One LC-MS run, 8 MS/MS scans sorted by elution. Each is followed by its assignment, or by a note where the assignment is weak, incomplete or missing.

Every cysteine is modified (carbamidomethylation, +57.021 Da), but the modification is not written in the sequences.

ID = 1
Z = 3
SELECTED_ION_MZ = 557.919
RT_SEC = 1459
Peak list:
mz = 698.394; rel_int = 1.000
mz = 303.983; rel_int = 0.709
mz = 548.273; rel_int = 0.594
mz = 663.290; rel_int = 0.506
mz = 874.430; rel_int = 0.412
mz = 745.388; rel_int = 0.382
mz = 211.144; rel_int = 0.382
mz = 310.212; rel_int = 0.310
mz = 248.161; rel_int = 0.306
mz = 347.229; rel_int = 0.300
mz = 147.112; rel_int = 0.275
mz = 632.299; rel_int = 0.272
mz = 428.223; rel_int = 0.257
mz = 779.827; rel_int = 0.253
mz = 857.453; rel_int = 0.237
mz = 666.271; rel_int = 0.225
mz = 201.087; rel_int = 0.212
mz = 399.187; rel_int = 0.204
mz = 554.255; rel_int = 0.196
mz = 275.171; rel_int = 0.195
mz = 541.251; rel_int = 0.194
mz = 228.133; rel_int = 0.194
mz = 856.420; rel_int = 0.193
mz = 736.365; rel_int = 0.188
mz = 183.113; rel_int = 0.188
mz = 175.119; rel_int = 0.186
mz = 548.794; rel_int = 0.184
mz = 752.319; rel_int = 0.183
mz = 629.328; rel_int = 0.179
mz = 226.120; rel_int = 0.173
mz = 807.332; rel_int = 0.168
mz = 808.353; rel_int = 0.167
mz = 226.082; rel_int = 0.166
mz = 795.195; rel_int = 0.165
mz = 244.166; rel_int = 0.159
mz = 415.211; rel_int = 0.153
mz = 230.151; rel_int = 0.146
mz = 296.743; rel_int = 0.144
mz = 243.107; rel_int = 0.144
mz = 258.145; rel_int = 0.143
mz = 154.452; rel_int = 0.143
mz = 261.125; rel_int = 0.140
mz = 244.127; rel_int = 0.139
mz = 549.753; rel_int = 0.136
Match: LNLHEEEGSN(deam)GSEQK - 0.98
PTMs: deamidation on N10
Calculated mass: 1670.7384 Da
Peak labels:
147.112: y(1)
228.133: b(2)
258.145: y(2)-NH3
275.171: y(2)
548.273: y(5)
663.290: y(6)
666.271: y(12)++
736.365: b(6)
779.827: y(14)++
807.332: y(8)

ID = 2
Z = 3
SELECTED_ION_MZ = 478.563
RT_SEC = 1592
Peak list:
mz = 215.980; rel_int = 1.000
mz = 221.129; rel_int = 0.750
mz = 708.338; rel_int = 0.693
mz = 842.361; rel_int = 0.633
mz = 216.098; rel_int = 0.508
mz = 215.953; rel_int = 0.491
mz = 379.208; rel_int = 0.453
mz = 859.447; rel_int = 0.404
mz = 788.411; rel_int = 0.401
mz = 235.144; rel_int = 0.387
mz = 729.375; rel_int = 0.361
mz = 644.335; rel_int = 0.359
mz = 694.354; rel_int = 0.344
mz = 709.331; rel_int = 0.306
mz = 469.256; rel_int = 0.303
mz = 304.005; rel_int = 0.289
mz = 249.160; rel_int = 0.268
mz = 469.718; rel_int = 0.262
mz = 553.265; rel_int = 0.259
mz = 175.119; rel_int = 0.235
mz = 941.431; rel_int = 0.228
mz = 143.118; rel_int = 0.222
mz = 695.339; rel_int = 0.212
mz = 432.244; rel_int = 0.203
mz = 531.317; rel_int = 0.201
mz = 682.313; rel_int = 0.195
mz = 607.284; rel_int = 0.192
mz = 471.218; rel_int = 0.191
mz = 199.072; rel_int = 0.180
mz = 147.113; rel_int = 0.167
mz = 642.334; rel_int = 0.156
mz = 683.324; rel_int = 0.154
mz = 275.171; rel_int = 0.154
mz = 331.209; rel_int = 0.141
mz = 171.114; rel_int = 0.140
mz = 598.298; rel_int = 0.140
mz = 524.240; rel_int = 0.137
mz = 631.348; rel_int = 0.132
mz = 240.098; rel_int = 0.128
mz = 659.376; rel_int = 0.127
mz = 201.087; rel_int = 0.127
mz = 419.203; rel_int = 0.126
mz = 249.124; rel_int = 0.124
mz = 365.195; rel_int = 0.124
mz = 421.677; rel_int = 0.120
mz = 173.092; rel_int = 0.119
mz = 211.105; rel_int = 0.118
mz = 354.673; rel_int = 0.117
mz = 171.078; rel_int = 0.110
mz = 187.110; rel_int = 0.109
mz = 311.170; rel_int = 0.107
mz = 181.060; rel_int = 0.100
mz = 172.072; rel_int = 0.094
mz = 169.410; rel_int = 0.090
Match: TNIYVDEEGHQK at M+1 - 0.99
PTMs: none
Calculated mass: 1431.6630 Da
Peak labels:
147.113: y(1)
199.072: b(2)-NH3
216.098: b(2)
275.171: y(2)
311.170: b(3)-H2O
469.256: y(4)
471.218: y(8)++
598.298: y(5)
709.331: y(6)-H2O
842.361: y(7)
941.431: y(8)

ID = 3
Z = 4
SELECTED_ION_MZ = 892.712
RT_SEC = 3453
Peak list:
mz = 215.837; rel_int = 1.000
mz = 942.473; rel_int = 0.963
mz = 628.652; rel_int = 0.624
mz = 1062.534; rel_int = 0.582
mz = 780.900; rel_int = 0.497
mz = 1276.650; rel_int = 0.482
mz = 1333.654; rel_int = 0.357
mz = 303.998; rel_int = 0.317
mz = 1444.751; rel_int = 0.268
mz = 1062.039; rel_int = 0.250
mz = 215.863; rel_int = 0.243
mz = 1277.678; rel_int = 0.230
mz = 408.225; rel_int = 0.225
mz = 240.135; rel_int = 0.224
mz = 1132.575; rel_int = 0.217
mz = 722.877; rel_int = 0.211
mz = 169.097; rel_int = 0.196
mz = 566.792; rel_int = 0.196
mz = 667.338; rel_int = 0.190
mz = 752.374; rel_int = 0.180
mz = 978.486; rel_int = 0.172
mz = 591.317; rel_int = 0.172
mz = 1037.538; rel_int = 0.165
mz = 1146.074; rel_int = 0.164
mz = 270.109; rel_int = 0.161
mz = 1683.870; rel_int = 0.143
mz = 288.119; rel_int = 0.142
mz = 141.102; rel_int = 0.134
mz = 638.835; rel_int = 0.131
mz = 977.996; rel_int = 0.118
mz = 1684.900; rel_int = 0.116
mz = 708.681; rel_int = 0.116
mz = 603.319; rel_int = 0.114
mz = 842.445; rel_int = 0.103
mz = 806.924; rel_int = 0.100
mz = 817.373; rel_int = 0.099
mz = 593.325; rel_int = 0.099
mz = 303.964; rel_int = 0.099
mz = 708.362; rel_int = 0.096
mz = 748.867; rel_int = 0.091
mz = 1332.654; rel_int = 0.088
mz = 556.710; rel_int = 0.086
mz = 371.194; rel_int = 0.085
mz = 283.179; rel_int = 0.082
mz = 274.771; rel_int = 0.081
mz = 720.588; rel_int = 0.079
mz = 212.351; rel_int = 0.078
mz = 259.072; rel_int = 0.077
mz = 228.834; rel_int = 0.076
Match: LGAEGGRPGLEPAAPAPAAPPEPPPHPGPPAPAPGSER at M+1 - 0.90
PTMs: none
Calculated mass: 3565.8066 Da
Peak labels:
141.102: internal PA-CO
169.097: internal PA
240.135: internal PAA
371.194: b(4)
408.225: internal PAAPA
566.792: y(12)++
603.319: b(13)++
628.652: y(19)+++
638.835: b(14)++
708.362: y(22)+++
722.877: b(16)++
780.900: y(16)++
806.924: b(18)++
842.445: b(19)++
942.473: y(19)++
977.996: y(20)++
1037.538: b(11)
1062.039: y(22)++
1062.534: y(22)++ M+1
1132.575: y(12)
1146.074: y(24)++
1276.650: b(14)
1444.751: b(16)
1683.870: b(19)

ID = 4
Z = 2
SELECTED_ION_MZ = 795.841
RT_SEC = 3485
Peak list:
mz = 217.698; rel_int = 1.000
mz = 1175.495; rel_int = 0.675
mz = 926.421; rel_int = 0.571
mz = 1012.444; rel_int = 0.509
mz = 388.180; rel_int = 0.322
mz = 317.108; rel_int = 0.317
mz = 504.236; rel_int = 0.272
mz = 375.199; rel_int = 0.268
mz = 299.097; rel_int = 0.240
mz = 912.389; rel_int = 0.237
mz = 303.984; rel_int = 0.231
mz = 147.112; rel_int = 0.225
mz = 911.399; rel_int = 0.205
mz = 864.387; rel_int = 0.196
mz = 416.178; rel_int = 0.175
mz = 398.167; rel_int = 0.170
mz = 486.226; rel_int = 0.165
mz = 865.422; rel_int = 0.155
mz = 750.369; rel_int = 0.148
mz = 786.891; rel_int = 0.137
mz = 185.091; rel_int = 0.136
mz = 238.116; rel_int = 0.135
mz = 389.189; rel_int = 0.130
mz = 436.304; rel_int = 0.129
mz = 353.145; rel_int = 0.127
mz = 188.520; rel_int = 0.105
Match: no reliable match

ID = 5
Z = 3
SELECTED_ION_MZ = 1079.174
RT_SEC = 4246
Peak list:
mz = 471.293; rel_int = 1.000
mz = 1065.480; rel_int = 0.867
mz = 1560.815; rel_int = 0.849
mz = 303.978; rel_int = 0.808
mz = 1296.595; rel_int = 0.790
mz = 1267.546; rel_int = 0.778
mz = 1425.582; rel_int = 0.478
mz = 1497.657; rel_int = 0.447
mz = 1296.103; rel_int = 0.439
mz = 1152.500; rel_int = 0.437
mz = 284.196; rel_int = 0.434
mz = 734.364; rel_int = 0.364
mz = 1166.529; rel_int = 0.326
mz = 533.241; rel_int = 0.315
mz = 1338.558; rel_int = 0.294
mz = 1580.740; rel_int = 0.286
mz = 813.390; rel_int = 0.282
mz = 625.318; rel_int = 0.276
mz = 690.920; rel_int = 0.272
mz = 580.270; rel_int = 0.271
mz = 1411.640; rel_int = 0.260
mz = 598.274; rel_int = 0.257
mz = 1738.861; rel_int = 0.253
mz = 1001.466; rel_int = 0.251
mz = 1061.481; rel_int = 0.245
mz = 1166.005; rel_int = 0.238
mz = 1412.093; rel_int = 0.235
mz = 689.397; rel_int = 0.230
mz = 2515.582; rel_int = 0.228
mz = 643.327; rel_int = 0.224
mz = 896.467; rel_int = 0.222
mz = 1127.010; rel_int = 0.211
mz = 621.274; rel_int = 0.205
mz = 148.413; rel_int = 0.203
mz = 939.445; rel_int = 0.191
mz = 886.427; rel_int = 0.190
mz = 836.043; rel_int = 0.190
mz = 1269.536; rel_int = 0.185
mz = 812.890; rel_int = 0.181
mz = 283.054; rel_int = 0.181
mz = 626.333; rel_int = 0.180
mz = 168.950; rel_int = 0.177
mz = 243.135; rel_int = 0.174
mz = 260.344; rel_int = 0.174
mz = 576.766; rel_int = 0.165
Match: GLLETEPLQGRDEDAIASADSPSM(ox)LSEEEK at M+2 - 0.65 or GLLETEPLQGRDEDAIASADSP(ox)SMLSEEEK at M+2 - 0.20
Peak labels for the leading candidate:
284.196: b(3)
533.241: y(9)++
576.766: y(10)++
621.274: y(5)
625.318: b(6)-H2O
643.327: b(6)
734.364: y(6)
812.890: b(15)++
813.390: b(15)++ M+1
1065.480: y(9)
1127.010: y(21)++
1152.500: y(10)
1267.546: y(11)
1296.103: y(24)++
1296.595: y(24)++ M+1
1338.558: y(12)
1425.582: y(13)

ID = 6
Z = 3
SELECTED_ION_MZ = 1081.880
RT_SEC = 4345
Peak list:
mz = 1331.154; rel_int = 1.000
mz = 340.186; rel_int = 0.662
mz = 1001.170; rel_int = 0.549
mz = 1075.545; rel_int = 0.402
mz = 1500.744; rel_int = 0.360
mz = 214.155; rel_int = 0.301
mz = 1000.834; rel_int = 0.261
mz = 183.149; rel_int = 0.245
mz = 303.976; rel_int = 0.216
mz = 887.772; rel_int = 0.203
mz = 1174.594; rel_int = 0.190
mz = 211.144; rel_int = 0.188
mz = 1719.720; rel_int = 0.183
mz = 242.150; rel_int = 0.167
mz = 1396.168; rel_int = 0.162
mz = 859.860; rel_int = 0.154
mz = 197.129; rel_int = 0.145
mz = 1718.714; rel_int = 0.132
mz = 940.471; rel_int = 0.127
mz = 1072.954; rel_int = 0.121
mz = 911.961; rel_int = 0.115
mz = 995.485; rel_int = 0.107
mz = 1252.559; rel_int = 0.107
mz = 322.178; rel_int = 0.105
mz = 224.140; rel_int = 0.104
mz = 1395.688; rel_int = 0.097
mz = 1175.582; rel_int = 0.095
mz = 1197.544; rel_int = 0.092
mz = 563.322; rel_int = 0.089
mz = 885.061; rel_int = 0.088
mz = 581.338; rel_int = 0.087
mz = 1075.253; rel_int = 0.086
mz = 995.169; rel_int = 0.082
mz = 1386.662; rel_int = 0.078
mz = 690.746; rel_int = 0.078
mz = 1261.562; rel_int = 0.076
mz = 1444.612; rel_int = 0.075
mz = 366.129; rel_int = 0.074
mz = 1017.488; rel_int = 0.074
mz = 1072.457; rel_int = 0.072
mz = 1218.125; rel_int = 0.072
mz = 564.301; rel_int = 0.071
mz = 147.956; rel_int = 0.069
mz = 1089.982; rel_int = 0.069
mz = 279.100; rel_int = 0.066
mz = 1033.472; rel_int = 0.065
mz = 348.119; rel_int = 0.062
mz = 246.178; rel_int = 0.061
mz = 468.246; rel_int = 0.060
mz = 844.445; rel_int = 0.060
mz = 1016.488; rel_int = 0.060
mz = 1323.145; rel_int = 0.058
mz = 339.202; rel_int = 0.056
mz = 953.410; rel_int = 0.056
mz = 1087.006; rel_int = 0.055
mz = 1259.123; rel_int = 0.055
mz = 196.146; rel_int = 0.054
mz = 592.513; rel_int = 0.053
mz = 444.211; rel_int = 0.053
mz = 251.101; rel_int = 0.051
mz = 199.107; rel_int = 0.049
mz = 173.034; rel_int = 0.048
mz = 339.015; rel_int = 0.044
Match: QLPLEPESPSELVGPRPAPQQEESPSSEVK at M+2 - 0.90
PTMs: none
Calculated mass: 3240.6150 Da
Peak labels:
214.155: a(2)
224.140: b(2)-H2O
242.150: b(2)
246.178: y(2)
322.178: b(3)-NH3
339.202: b(3)
340.186: internal PLE
563.322: b(5)-H2O
564.301: b(5)-NH3
581.338: b(5)
911.961: y(17)++
1000.834: y(28)+++
1001.170: y(28)+++ M+1
1075.545: prec-NH3+++
1174.594: y(22)++
1218.125: y(23)++
1331.154: y(25)++
1386.662: y(26)-H2O++
1395.688: y(26)++
1500.744: y(28)++

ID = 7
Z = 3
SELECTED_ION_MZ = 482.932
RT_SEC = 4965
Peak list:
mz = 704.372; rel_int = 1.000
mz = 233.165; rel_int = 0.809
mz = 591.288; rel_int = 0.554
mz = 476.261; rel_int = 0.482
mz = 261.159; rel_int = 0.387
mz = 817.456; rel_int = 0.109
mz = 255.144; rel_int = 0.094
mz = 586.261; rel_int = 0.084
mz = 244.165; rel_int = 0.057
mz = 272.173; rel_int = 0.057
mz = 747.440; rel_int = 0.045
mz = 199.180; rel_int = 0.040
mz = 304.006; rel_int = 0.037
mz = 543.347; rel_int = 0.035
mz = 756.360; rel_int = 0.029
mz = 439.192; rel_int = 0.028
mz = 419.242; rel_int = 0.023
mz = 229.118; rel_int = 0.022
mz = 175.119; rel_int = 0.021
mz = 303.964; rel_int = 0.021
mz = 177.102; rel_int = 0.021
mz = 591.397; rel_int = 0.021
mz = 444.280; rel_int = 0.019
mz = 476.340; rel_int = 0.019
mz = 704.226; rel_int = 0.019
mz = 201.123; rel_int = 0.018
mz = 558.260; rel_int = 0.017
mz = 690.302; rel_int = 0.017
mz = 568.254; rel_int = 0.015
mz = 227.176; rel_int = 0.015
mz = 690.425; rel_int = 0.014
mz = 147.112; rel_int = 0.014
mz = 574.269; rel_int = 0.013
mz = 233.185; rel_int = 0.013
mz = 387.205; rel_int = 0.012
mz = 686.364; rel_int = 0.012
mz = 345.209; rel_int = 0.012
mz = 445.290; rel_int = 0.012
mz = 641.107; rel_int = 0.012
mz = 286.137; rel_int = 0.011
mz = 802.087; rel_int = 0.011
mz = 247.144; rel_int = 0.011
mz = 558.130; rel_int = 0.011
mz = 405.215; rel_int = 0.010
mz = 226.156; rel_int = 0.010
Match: HTAEFLGFVVTPK at M+1 - 0.90
PTMs: none
Calculated mass: 1444.7715 Da
Peak labels:
147.112: y(1)
226.156: y(2)-H2O
244.165: y(2)
345.209: y(3)
439.192: b(4)
444.280: y(4)
543.347: y(5)
568.254: b(5)-H2O
586.261: b(5)
747.440: y(7)
756.360: b(7)

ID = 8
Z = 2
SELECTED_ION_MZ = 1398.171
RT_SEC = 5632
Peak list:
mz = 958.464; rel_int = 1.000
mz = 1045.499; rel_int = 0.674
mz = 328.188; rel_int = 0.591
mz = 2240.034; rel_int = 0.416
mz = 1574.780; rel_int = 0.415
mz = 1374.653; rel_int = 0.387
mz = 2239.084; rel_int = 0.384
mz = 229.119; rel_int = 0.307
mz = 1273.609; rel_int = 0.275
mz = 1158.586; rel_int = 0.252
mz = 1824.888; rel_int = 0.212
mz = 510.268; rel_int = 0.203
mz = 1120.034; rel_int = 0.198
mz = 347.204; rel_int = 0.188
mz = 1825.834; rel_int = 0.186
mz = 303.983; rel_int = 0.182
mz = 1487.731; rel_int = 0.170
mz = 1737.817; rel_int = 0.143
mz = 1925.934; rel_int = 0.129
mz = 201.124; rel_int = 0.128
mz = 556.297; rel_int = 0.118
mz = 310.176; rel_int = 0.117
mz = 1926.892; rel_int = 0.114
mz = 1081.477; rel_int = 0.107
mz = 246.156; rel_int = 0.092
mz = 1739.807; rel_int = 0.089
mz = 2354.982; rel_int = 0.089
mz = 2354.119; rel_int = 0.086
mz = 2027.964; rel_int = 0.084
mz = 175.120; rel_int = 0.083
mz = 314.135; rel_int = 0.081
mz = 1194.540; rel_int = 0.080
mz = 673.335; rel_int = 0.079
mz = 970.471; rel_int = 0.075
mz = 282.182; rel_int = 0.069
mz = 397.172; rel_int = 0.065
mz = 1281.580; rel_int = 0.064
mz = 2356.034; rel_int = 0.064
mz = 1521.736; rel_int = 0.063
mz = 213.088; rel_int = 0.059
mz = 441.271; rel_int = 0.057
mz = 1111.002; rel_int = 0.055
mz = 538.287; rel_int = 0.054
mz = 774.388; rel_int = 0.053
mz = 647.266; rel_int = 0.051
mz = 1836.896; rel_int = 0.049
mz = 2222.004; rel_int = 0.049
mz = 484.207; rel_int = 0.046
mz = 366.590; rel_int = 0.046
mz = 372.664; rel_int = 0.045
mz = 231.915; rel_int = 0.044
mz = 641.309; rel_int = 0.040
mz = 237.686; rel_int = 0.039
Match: EVVLDPDTTSYSLTDLSPSTYYTAR at M+1 - 0.99
PTMs: none
Calculated mass: 2793.3233 Da
Peak labels:
175.120: y(1)
201.124: a(2)
213.088: internal DP
229.119: b(2)
246.156: y(2)
310.176: b(3)-H2O
314.135: internal PDT
328.188: b(3)
347.204: y(3)
441.271: b(4)
510.268: y(4)
538.287: b(5)-H2O
556.297: b(5)
673.335: y(5)
774.388: y(6)
958.464: y(8)
970.471: b(9)
1045.499: y(9)
1111.002: y(20)-H2O++
1120.034: y(20)++
1158.586: y(10)
1273.609: y(11)
1374.653: y(12)
1487.731: y(13)
1521.736: b(14)
1574.780: y(14)
1737.817: y(15)
1824.888: y(16)
1836.896: b(17)
1925.934: y(17)
2222.004: y(20)-NH3
2239.084: y(20)

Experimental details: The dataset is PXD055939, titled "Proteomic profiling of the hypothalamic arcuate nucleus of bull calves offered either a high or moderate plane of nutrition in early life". The sample was obtained from Bos taurus. The sample: material: hypothalamic arcuate nucleus. Digestion enzyme: trypsin. Peptides were fragmented with HCD and the spectra were recorded on Q Exactive HF.